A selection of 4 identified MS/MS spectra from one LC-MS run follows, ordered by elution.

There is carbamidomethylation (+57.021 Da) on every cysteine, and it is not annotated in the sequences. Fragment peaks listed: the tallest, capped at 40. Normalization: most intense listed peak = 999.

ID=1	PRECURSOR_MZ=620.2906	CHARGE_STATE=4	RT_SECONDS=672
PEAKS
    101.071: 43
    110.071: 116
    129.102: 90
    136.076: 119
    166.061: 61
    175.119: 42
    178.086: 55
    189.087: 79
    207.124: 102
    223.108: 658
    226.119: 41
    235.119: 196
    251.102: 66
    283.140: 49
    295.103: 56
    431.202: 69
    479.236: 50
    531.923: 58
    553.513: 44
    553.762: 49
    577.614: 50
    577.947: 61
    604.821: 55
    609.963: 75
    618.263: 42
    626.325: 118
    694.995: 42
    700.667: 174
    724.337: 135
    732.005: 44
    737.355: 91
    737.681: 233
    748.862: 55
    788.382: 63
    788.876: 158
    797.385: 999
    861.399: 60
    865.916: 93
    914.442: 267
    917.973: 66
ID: SYQGGSAPHPSGRPTHHGYSQNR - 0.90
Peak labels: [(175.12, "y1"), (724.34, "y6"), (861.40, "y7"), (431.20, "y7++"), (748.86, "y13++"), (797.39, "y14++"), (531.92, "y14+++"), (865.92, "y15++"), (577.61, "y15+++"), (914.44, "y16++"), (609.96, "y16+++"), (700.67, "y20+++"), (251.10, "b2"), (788.38, "y14-H2O++"), (788.88, "y14-NH3++"), (223.11, "a2"), (207.12, "PH-CO internal"), (235.12, "PH internal"), (101.07, "imm(Q)"), (110.07, "imm(H)"), (136.08, "imm(Y)"), (577.95, "y15+++ isotope")]

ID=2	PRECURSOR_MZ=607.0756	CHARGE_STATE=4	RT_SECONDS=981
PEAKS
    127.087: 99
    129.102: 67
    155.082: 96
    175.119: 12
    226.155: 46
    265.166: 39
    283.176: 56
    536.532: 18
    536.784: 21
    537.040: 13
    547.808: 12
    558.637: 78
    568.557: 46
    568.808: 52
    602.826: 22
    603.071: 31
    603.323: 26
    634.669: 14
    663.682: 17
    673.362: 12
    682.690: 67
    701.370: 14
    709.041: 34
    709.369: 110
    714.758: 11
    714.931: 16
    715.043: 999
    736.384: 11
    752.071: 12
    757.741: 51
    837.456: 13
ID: GPKPGSLDSHAAGRPPARPSVSQR - 0.90
Peak labels: [(175.12, "y1"), (673.36, "y6"), (547.81, "y10++"), (837.46, "y16++"), (558.64, "y16+++"), (634.67, "y18+++"), (663.68, "y19+++"), (682.69, "y20+++"), (715.04, "y21+++"), (536.53, "y21++++"), (757.74, "y22+++"), (568.56, "y22++++"), (155.08, "b2"), (283.18, "b3"), (265.17, "b3-H2O"), (127.09, "a2"), (602.83, "prec-NH3++++"), (226.16, "PK internal"), (536.78, "y21++++ isotope"), (568.81, "y22++++ isotope")]

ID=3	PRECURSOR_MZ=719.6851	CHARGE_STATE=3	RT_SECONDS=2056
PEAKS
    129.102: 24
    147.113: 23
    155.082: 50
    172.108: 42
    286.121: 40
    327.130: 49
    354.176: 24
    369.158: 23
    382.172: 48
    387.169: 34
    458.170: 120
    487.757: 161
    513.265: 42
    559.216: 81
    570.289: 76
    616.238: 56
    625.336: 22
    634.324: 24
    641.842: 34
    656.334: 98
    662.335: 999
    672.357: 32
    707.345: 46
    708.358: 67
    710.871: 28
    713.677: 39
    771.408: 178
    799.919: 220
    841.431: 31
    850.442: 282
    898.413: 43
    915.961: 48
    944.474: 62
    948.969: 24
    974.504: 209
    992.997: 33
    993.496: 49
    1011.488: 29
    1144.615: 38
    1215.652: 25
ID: GDPGMTGPTGAAGLPGLHGPPGDK - 0.99
Peak labels: [(147.11, "y1"), (513.27, "y5"), (570.29, "y6"), (707.35, "y7"), (354.18, "y7++"), (974.50, "y10"), (487.76, "y10++"), (1144.62, "y12"), (1215.65, "y13"), (672.36, "y15++"), (771.41, "y17++"), (799.92, "y18++"), (850.44, "y19++"), (915.96, "y20++"), (944.47, "y21++"), (993.00, "y22++"), (662.34, "y22+++"), (327.13, "b4"), (458.17, "b5"), (559.22, "b6"), (616.24, "b7"), (129.10, "y1-H2O"), (841.43, "y19-H2O++"), (713.68, "prec-H2O+++"), (155.08, "PG internal"), (286.12, "PGM internal"), (387.17, "PGMT internal"), (993.50, "y22++ isotope")]

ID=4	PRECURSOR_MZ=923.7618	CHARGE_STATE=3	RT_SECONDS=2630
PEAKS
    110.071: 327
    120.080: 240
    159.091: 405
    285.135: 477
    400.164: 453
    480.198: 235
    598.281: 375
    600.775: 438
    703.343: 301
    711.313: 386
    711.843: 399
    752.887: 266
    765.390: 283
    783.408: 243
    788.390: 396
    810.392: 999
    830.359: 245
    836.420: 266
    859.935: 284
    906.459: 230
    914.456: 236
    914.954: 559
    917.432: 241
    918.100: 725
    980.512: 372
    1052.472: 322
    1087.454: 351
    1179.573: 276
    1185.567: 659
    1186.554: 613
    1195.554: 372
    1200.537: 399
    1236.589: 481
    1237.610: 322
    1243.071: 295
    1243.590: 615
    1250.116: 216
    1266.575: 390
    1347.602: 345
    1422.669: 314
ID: HFDPGFEEQLFWGSQQAMNSGKTK - 0.90
Peak labels: [(765.39, "y7"), (836.42, "y8"), (1179.57, "y11"), (1236.59, "y12"), (1422.67, "y13"), (711.84, "y13++"), (1185.57, "y21++"), (1243.07, "y22++"), (285.14, "b2"), (400.16, "b3"), (830.36, "b7"), (480.20, "b8++"), (1087.45, "b9"), (1200.54, "b10"), (600.78, "b10++"), (1347.60, "b11"), (703.34, "y13-NH3++"), (918.10, "prec-NH3+++"), (110.07, "imm(H)"), (120.08, "imm(F)"), (159.09, "imm(W)")]

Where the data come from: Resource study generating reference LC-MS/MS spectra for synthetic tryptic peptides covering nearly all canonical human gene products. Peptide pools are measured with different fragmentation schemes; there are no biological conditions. Sample conditions: run type: standard. Precursor fragmentation: HCD. Source: synthetic peptides.